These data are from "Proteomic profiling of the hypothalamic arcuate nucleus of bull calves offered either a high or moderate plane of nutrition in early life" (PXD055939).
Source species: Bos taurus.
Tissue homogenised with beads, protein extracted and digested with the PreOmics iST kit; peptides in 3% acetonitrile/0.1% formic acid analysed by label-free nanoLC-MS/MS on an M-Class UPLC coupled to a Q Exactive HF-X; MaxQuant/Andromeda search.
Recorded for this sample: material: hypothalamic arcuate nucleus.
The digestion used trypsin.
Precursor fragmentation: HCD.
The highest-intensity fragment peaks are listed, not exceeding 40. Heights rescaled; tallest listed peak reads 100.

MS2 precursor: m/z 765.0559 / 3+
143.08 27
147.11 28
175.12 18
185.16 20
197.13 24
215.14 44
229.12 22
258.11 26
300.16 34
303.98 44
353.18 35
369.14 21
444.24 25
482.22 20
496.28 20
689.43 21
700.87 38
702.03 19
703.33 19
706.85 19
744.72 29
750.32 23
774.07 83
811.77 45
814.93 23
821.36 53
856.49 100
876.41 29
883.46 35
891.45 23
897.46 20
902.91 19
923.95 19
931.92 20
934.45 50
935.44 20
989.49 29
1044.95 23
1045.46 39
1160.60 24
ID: ELSIAYGGVGPTTILANNSC[Carbamidomethyl]QK
Match confidence: 0.60
Other candidates: other (prob. 0.40)
Observed mass: 2292.146 Da
Matched peaks: y1 at 147.11, a2 at 215.14, b5-H2O at 496.28, y6 at 750.32, y7 at 821.36, y8 at 934.45